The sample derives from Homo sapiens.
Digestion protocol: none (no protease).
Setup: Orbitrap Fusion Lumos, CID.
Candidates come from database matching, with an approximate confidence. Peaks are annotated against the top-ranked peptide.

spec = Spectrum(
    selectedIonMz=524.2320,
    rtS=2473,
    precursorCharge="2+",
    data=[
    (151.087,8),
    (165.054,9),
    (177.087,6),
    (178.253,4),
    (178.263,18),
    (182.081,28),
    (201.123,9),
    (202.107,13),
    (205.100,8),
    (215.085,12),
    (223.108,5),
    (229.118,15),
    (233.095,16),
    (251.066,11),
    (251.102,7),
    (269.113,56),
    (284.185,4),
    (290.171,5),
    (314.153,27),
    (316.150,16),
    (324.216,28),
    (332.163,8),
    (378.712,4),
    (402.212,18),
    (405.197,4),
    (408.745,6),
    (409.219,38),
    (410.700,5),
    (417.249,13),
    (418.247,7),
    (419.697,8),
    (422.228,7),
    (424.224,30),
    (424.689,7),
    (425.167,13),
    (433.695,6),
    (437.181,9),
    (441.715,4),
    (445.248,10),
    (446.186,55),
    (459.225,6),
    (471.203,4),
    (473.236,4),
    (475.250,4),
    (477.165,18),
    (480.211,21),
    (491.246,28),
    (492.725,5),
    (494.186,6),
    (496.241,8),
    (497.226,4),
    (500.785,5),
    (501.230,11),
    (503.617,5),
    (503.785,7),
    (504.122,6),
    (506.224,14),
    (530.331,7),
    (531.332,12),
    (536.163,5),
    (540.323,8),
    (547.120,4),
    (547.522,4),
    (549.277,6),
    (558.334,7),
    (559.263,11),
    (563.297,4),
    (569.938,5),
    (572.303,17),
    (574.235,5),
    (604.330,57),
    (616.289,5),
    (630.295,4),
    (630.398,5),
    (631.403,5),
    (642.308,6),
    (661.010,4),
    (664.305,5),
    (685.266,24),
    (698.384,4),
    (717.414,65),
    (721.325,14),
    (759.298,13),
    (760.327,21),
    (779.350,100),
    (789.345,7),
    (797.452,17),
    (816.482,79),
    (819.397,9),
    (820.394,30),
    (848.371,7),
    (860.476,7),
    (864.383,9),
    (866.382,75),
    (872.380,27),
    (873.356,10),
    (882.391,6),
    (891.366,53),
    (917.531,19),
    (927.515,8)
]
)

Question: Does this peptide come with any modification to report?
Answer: None to report.

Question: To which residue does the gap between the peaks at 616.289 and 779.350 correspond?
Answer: Gap of 163.061 observed, consistent with residue mass 163.063 for tyrosine (Y).

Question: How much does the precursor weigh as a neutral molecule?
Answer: By the relation M = (m/z − 1.00728) × 2, M is 1046.449 Da.

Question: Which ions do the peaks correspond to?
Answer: 779.35 [b7]; 866.38 [b8]; 269.11 [y2]; 446.19 [y7^2+]; 891.37 [y7]; 182.08 [y1]; 760.33 [y6]; 559.26 [b5]; 873.36 [y7-18]; 437.18 [y7-18^2+]; 424.69 [b8-18^2+]; 251.10 [y2-18]; 848.37 [b8-18]; 433.70 [b8^2+]; 616.29 [b6]

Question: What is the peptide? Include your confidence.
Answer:
1. GVMDRGYSY, probability 99%

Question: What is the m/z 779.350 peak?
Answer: m/z 779.350 represents b7, namely the first 7 residues (GVMDRGY), charge 1+.

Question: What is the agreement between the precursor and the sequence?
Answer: The m/z should be 524.2318 in theory, so the error is +0.3 ppm.